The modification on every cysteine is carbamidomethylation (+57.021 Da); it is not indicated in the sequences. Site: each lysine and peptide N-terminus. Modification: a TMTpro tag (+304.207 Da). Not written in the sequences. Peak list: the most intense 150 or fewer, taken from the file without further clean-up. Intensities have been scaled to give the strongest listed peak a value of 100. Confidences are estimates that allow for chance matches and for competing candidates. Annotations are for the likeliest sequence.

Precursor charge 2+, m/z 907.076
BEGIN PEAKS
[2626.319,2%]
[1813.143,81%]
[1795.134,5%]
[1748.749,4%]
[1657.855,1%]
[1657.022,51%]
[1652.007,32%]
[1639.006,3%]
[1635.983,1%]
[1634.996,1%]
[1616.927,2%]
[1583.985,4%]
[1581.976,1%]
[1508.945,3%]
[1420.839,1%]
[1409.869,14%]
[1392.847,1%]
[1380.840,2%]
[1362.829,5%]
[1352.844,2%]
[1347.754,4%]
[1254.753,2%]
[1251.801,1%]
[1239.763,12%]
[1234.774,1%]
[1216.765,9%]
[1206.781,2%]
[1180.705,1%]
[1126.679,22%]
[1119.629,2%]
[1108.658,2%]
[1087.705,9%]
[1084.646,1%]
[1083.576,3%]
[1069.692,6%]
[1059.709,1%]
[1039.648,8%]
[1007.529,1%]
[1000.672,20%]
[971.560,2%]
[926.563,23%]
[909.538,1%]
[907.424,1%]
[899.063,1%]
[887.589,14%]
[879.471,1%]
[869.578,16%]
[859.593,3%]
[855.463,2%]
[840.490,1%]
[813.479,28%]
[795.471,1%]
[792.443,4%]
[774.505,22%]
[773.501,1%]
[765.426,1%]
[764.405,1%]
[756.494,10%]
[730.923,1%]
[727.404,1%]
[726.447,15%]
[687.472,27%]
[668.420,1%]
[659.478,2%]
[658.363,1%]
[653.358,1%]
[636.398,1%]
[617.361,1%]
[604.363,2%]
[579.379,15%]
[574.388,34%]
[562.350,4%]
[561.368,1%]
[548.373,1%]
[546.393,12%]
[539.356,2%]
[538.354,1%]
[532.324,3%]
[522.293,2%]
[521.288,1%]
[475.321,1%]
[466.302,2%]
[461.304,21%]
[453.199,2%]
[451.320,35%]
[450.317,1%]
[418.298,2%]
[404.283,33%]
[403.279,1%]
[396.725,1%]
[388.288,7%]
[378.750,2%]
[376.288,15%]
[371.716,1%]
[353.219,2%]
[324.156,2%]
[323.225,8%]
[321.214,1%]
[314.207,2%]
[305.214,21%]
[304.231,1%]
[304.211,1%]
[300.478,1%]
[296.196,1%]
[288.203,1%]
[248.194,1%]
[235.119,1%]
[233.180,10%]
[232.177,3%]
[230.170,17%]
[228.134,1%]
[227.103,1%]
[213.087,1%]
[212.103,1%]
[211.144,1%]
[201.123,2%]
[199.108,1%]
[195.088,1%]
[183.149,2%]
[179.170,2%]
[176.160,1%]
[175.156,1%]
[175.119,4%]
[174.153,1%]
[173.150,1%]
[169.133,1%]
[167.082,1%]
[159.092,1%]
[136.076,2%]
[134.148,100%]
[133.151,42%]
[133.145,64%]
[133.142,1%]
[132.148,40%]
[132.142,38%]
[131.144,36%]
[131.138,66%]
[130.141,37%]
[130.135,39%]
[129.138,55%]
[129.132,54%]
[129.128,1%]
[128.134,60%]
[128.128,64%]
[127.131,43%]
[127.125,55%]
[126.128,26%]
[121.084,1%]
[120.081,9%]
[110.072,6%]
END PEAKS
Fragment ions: 451.320 (y1 +K), 579.379 (y2 +Q), 726.447 (y3 +F), 813.479 (y4 +S), 926.563 (y5 +L), 1039.648 (y6 +I), 1126.679 (y7 +S), 1239.763 (y8 +I), 1352.844 (y9 +I), 1409.869 (y10 +G), 404.283 (b1 +V), 461.304 (b2 +G), 574.388 (b3 +I), 687.472 (b4 +I), 774.505 (b5 +S), 887.589 (b6 +I), 1000.672 (b7 +L), 1087.705 (b8 +S), 1234.774 (b9 +F), 1362.829 (b10 +Q), 561.368 (y2-H2O), 562.350 (y2-NH3), 795.471 (y4-H2O), 909.538 (y5-NH3), 1108.658 (y7-H2O), 668.420 (y9-NH3 2+), 1392.847 (y10-NH3), 756.494 (b5-H2O), 869.578 (b6-H2O), 1069.692 (b8-H2O), 1216.765 (b9-H2O), 376.288 (a1), 546.393 (a3), 659.478 (a4), 859.593 (a6), 1059.709 (a8), 1206.781 (a9), 1813.143 (precursor), 201.123 (int(IS)), 296.196 (int(IIS-H2O)), 314.207 (int(IIS)), 120.081 (immonium F), 305.214 (intact tag), 126.128 (reporter ion), 127.125 (reporter ion), 127.131 (reporter ion), 128.128 (reporter ion), 128.134 (reporter ion), 129.128 (reporter ion), 129.132 (reporter ion), 129.138 (reporter ion), 130.135 (reporter ion), 130.141 (reporter ion), 131.138 (reporter ion), 131.144 (reporter ion), 132.142 (reporter ion), 132.148 (reporter ion), 133.142 (reporter ion), 133.145 (reporter ion), 133.151 (reporter ion), 134.148 (reporter ion), 121.084 (immonium F 13C)
Peptide call: VGIISILSFQK (confident)
Mods: only the fixed ones
Elemental formula: C73[13C]14H147N15[15N]4O21
Protein: Complement C5 (C5, A0A9F5J254)
Location: 1056-1066
Organism: Python bivittatus
Measured neutral mass: 1812.137 Da
Residues the ladder does not order: none

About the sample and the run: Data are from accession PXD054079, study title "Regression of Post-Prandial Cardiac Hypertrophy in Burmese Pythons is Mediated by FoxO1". Sample source (organism): Python bivittatus. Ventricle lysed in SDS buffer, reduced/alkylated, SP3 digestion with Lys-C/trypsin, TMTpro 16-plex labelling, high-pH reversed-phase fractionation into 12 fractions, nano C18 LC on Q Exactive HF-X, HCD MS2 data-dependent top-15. Sample conditions: material: heart ventricle tissue; mixed: pooled feeding timepoints (TMT multiplex). Proteins were cut into peptides with trypsin. Source instrument: Q Exactive HF-X. Where isotope peaks gave a fragment's charge, it was converted to its singly charged m/z.